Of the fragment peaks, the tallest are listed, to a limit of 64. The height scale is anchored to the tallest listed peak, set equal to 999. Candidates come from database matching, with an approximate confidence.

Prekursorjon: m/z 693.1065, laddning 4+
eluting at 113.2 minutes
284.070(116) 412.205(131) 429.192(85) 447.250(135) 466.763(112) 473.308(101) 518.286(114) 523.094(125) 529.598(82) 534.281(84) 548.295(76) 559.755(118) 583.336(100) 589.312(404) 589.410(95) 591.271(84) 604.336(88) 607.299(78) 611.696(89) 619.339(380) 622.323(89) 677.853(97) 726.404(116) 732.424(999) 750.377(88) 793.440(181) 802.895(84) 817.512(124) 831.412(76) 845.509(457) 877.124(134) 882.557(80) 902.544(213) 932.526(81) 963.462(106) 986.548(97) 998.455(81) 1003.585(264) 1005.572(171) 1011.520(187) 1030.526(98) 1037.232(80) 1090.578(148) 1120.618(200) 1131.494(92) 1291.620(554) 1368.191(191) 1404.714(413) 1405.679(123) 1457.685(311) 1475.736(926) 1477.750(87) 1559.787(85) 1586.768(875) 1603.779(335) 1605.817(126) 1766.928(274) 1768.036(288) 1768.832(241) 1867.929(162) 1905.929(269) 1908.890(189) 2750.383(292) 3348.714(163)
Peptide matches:
* KLVDYILGTYQAIDEDTNKAASNVK	firm, 99%
Molecular formula: C122H197N31O42
Calculated monoisotopic mass: 2768.4232 Da
Error: -9.5 ppm
Bond coverage: 12 of 24
Protein: Desmoglein-3 (DSG3, P32926)
Position in protein: 400-424
Neutral mass: 2768.397 Da
Matched peaks:
284.070(116)(?) 412.205(131)(?) 429.192(85)(?) 447.250(135)(y4) 466.763(112)(y9 2+) 473.308(101)(?) 518.286(114)(y5) 523.094(125)(?) 529.598(82)(?) 534.281(84)(?) 548.295(76)(?) 559.755(118)(?) 583.336(100)(?) 589.312(404)(?) 589.410(95)(?) 591.271(84)(?) 604.336(88)(?) 607.299(78)(?) 611.696(89)(?) 619.339(380)(b5) 622.323(89)(?) 677.853(97)(?) 726.404(116)(?) 732.424(999)(b6) 750.377(88)(?) 793.440(181)(?) 802.895(84)(?) 817.512(124)(?) 831.412(76)(?) 845.509(457)(b7) 877.124(134)(?) 882.557(80)(?) 902.544(213)(b8) 932.526(81)(y9) 963.462(106)(?) 986.548(97)(b9-NH3) 998.455(81)(?) 1003.585(264)(b9) 1005.572(171)(?) 1011.520(187)(?) 1030.526(98)(y10-NH3) 1037.232(80)(?) 1090.578(148)(?) 1120.618(200)(?) 1131.494(92)(?) 1291.620(554)(y12) 1368.191(191)(?) 1404.714(413)(y13) 1405.679(123)(?) 1457.685(311)(?) 1475.736(926)(y14) 1477.750(87)(?) 1559.787(85)(?) 1586.768(875)(y15-NH3) 1603.779(335)(y15) 1605.817(126)(?) 1766.928(274)(?) 1768.036(288)(?) 1768.832(241)(?) 1867.929(162)(y17) 1905.929(269)(?) 1908.890(189)(?) 2750.383(292)(?) 3348.714(163)(?)

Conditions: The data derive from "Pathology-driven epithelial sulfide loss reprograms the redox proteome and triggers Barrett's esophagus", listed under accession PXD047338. Taxonomy: Homo sapiens. Conditions of this sample: material: esophageal biopsy. Protein cleavage by trypsin. The spectra were recorded on timsTOF Pro 2.